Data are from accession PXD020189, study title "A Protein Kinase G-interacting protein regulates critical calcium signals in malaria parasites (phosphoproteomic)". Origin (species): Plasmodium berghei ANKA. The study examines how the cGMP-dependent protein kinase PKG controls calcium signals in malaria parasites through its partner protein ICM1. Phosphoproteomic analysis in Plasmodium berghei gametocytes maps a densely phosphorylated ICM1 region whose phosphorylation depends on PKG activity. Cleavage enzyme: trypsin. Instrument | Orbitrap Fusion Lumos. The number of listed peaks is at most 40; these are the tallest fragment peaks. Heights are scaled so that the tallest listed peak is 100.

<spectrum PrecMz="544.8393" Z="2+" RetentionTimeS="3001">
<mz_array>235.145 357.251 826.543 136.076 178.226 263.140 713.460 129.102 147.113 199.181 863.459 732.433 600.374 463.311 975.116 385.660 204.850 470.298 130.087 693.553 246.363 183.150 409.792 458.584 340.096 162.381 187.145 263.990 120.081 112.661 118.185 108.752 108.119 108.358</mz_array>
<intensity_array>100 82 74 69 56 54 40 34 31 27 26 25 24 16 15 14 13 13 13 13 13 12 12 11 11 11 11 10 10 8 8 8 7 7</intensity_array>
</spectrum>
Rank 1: YVILKDPLK (confidence 99%)
PTMs: none
Formula: C53H89N11O13
Share of listed intensity explained: 66%
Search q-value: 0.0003
From protein: Eukaryotic translation initiation factor 3 subunit D (PBANKA_1206100, A0A509AN37)
Position in protein: 517-525
Protein's organism: Plasmodium berghei
Observed mass: 1087.664 Da
Order not fixed by the main ion series: K5-D6, P7-L8
Identified fragments:
129.102 y1-H2O+
130.087 y1-NH3+
136.076 imm(Y)
147.113 y1+
235.145 a2+
263.140 b2+
357.251 y3+
463.311 y8++
470.298 internal ILKD
600.374 y5+
713.460 y6+
732.433 b6+
826.543 y7+